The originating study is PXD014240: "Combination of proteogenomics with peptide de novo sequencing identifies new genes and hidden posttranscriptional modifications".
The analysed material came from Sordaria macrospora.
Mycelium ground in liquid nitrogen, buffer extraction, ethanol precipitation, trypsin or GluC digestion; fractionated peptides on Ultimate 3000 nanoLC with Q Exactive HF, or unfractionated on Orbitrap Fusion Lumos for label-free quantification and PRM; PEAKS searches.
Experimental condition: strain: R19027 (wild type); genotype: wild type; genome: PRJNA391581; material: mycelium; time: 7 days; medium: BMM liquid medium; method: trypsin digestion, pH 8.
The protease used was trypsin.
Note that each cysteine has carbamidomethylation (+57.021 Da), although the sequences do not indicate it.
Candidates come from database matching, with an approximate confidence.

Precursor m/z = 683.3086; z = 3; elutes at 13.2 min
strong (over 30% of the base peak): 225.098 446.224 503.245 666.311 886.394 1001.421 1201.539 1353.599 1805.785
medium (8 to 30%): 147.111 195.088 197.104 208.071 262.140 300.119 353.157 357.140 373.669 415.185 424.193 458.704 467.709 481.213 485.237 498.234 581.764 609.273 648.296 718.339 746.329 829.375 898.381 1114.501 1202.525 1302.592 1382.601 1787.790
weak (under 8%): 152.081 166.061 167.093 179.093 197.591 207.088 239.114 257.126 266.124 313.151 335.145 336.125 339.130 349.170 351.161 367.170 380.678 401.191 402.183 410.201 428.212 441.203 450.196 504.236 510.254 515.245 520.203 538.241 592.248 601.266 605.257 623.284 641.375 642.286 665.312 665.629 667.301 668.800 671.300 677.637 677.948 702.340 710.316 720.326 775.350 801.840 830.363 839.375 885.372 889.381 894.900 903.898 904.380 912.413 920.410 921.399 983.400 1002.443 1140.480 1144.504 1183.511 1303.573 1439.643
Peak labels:
225.10 → b2
886.39 → y8
1001.42 → y9
1805.79 → y16-18
503.25 → y5
1201.54 → y11
666.31 → y6
446.22 → y4
609.27 → b5
1302.59 → y12
1114.50 → y10
718.34 → a6
458.70 → b8-18^2
648.30 → y6-18
353.16 → b3
373.67 → b6^2
424.19 → b7^2
1382.60 → b12
197.10 → a2
581.76 → b10^2
415.19 → y7^2
829.38 → y7
467.71 → b8^2
262.14 → y2
1202.53 → b11-17
485.24 → y5-18
147.11 → y1
746.33 → b6
481.21 → b4
357.14 → internal GPSD
300.12 → internal PSD
428.21 → y4-18
830.36 → b7-17
349.17 → y3
207.09 → b2-18
839.38 → y15-18^2
239.11 → internal HT
1144.50 → b10-18
335.15 → b3-18
912.41 → y16^2
677.64 → p-17^3
720.33 → y13^2
592.25 → b5-17
903.90 → y16-17^2
1439.64 → y13
801.84 → b14^2
983.40 → y9-18
601.27 → y11^2
775.35 → y14-18^2
367.17 → internal QHT
266.12 → internal HQ
1183.51 → y11-18
885.37 → b16-17^2
336.13 → b3-17
515.25 → b9-18^2
257.13 → internal QQ
Possible sequences:
  SHQQQHTSLDGYYGPSDK, very strong, 99%
PTMs: none; Mass error: +0.4 ppm; Matched intensity: 79%; Bond coverage: 16 of 17; Protein: Uncharacterized protein (SMACR_04152, A0A8S8ZQK9); Location: 589-606; Precursor neutral mass: 2046.904 Da; Order not fixed by the main ion series: S1-H2